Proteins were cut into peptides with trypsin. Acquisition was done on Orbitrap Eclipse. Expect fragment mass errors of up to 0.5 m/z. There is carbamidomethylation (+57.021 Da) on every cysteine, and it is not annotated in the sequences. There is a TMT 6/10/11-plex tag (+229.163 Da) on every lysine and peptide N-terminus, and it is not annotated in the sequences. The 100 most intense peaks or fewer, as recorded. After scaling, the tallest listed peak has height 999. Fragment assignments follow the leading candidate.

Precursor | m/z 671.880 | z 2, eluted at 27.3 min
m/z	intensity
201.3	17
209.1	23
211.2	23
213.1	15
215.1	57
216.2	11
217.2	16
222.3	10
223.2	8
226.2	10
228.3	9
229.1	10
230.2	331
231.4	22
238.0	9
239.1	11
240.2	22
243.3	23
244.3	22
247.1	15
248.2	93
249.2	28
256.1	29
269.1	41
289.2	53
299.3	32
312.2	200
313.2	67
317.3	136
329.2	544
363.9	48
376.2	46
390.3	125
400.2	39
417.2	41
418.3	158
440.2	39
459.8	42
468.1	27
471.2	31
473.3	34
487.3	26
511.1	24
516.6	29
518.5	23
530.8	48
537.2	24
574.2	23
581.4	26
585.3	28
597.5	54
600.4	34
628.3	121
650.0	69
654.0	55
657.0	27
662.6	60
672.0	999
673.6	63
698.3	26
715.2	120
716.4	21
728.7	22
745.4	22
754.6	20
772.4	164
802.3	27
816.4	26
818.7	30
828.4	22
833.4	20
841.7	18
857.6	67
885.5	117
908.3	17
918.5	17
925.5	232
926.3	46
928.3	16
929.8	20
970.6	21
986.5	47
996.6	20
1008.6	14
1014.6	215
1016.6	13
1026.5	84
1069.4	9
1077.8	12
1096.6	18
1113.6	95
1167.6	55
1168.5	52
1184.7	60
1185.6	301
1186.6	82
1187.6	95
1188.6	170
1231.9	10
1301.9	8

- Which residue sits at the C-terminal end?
  R = arginine.

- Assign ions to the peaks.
  329.2 (y3); 925.5 (y9); 1014.6 (b8); 312.2 (y3-NH3); 772.4 (b6); 418.3 (b2); 317.3 (b1); 390.3 (a2); 628.3 (y6 or b4); 715.2 (y7); 885.5 (b7); 1026.5 (y10); 215.1 (y2-NH3); 289.2 (a1); 986.5 (a8); 400.2 (b2-H2O); 440.2 (y4-H2O); 600.4 (a4); 487.3 (a3); 828.4 (y8); 716.4 (y7 13C); 996.6 (b8-H2O); 1008.6 (y10-H2O)

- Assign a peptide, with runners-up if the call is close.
  STPISGLEPGR [99%]

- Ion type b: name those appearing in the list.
  b1, b2, b6, b7 and b8.

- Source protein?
  Tenascin XB (Tnxb, A0A5F8MPH8), residues 1342 to 1352; the same sequence is also encoded elsewhere (other genes: 1).

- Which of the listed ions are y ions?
  y3, y7, y8, y9 and y10.

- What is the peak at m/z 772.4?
  m/z: 772.4 | Ion: b6 | Description: the first 6 residues (STPISG), charge 1+